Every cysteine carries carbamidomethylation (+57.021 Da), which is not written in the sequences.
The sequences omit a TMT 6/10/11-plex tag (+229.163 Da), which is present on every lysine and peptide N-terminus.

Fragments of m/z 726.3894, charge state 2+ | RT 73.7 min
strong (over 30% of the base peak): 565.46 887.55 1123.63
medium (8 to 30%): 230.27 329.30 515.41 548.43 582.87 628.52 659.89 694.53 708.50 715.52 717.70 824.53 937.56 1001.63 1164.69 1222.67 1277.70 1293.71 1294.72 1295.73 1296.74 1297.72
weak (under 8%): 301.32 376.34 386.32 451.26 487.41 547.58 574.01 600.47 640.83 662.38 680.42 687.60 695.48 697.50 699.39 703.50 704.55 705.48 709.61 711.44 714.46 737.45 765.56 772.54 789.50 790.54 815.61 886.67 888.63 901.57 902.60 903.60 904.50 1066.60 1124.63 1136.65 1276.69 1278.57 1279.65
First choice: VGELSGDNYLR
How sure: 99%
Formula: C60[13C]4H103N16[15N]O21 | Monoisotopic mass: 1450.7619 Da | Precursor mass error: +1.6 ppm | Intensity explained: 72% | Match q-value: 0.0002 | Taxon: Homo sapiens | Precursor neutral mass: 1450.764 Da
Peaks accounted for:
b7 887.55
y4 565.46
y10 1123.63
b3 515.41
precursor-18(2+) 717.70
y8 937.56
b9 1164.69
b10 1277.70
b8 1001.63
b4 628.52
y7 824.53
b1 329.30
y4-17 548.43
b5 715.52
a1 301.32
a3 487.41
b2 386.32
y6 737.45
y9 1066.60
b6 772.54
y3 451.26
a5 687.60
b7 13C 888.63
a9 1136.65
y5-18 662.38
y10 13C 1124.63
a4 600.47
b10 13C 1278.57
y5 680.42
b5-18 697.50
y4-18 547.58

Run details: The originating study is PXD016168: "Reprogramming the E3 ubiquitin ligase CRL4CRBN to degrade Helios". Sample source (organism): Homo sapiens. Sample conditions: run type: fraction series; strain: Jurkat; material: cells; health: T-cell acute lymphoblastic leukemia cell line; time: 4 hours; tmt channels: vehicle (DMSO) x3, ALV1 1 µM, ALV2 1 µM; fraction: 23. Digestion protease: trypsin. Fragmentation: CID; instrument: Orbitrap Fusion Lumos. Fragment m/z values are accurate only to about 0.5.